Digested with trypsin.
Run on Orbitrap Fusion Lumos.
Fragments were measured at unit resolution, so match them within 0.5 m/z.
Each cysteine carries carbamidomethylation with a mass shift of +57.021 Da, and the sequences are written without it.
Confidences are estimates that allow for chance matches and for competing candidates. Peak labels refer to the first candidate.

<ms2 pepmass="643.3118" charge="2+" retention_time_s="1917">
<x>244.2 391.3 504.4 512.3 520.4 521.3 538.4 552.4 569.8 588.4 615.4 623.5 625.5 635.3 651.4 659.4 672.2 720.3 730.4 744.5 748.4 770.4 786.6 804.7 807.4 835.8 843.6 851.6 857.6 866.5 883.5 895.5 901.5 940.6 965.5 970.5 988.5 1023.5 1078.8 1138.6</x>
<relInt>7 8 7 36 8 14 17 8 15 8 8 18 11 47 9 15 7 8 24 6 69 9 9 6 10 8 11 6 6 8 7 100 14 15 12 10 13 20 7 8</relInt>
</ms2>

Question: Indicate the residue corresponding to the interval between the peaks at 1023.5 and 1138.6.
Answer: Here the gap is 115.1, a match for aspartate (D) with its residue mass of 115.0.

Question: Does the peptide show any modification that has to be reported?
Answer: No, there is none to report.

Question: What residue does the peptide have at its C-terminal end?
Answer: Arginine, R.

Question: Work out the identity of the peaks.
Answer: 521.3 -> y3; 635.3 -> y4; 748.4 -> y5; 895.5 -> y6; 1023.5 -> y7; 512.3 -> y7(2+); 1138.6 -> y8; 569.8 -> y8(2+); 391.3 -> b3; 538.4 -> b4; 651.4 -> b5; 730.4 -> y5-H2O; 520.4 -> b4-H2O

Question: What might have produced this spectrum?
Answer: FDKFLNWCR
Est. probability: 99%
Alternative assignments: none

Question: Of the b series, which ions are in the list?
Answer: b3, b4 and b5.

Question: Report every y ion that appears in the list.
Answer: y3, y4, y5, y6, y7 and y8.

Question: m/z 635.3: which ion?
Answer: m/z 635.3 is due to y4, that is, the last 4 residues (NWCR), charge 1+.

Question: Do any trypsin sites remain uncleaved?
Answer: 1 skipped, after K3.